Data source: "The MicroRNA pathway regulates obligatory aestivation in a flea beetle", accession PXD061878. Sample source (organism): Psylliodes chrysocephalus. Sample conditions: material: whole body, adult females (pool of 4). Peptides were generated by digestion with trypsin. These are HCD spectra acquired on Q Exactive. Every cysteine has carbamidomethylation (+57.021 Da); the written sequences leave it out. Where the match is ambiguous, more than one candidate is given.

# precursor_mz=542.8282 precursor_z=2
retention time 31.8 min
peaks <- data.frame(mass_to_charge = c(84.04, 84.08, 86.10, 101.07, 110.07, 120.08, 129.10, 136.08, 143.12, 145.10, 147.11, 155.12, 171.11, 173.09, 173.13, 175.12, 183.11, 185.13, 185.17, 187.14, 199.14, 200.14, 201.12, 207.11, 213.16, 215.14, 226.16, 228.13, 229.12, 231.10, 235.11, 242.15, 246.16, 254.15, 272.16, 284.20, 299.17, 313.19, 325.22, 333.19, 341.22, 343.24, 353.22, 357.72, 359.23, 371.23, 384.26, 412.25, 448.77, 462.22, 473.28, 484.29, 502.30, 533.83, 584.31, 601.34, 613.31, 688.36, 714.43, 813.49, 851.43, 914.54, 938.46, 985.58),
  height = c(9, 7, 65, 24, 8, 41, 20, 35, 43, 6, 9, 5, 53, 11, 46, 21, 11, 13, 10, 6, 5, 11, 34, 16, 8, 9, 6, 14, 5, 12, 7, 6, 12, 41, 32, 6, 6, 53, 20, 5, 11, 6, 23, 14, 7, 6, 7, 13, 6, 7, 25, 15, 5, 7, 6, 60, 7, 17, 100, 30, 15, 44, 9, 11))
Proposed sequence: VATVIQNLAR
Match confidence: 0.99
Formula: C47H85N15O14; Mass error: +1.7 ppm; Precursor neutral mass: 1083.642 Da; Stretches of unproven order: N7-L8
Matched peaks:
175.12: y1
246.16: y2
473.28: y4
601.34: y5
714.43: y6
357.72: y6^2
813.49: y7
914.54: y8
985.58: y9
171.11: b2
272.16: b3
371.23: b4
584.31: y5-17
448.77: y8-18^2
484.29: y9-18^2
254.15: b3-18
353.22: b4-18
143.12: a2
343.24: a4
533.83: precursor-18^2
145.10: int(AT-28)
173.09: int(AT)
173.13: int(TV-28)
183.11: int(TV-18)
185.13: int(LA)
185.17: int(VI-28)
200.14: int(NL-28)
201.12: int(TV)
213.16: int(VI)
228.13: int(NL)
242.15: int(IQ)
299.17: int(NLA)
341.22: int(VIQ)
84.04: Q-17 immonium
86.10: L/I immonium
101.07: Q immonium